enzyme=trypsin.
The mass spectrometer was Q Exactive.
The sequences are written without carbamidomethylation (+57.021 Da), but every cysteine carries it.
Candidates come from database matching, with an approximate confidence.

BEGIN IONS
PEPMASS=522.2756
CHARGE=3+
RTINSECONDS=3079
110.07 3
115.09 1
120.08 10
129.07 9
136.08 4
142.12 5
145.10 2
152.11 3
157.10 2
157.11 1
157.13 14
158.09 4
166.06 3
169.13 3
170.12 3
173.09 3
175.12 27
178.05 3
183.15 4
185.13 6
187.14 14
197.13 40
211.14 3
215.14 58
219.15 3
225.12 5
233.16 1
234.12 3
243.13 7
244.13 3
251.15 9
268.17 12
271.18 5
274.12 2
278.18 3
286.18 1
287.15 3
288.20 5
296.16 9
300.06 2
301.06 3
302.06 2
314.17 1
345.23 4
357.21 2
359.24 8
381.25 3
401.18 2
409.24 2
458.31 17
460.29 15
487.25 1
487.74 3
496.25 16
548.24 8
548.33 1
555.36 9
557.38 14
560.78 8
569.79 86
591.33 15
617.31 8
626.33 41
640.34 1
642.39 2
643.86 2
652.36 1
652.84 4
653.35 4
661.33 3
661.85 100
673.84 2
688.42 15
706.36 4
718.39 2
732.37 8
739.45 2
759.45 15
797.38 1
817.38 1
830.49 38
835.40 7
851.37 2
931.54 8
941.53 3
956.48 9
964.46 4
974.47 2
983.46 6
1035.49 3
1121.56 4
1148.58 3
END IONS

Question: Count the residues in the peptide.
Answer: 13 residues.

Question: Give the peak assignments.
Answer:
120.08: imm. F
145.10: int(TA-CO)
157.11: y1-H2O
157.13: int(IA-CO)
158.09: y1-NH3
173.09: int(TA)
175.12: y1
185.13: int(IA)
215.14: a2
225.12: b2-H2O
243.13: b2
271.18: y2-NH3
286.18: a3
288.20: y2
296.16: b3-H2O
314.17: b3
359.24: y3
401.18: int(RED)
409.24: b4-H2O
460.29: y4
487.25: y8-H2O²⁺
496.25: y8²⁺
548.24: int(FRED)
560.78: y9-H2O²⁺
569.79: y9²⁺
591.33: y5
626.33: y10²⁺
652.84: y11-H2O²⁺
653.35: y11-H2O²⁺ iso1
661.85: y11²⁺
706.36: y6
718.39: y12²⁺
817.38: y7-H2O
835.40: y7
956.48: b8-H2O
974.47: y8-NH3

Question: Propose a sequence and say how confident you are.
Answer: {"EIALFREDMTALR": "confident"}

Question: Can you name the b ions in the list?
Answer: b2 and b3.

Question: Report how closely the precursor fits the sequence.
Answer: The error is -1.9 ppm relative to the theoretical m/z of 522.2766.

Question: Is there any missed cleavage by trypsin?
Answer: Cleavage did not occur after R6; the total is 1.

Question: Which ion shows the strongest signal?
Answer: m/z 661.85 corresponds to y11²⁺, i.e. the last 11 residues (ALFREDMTALR), charge 2+.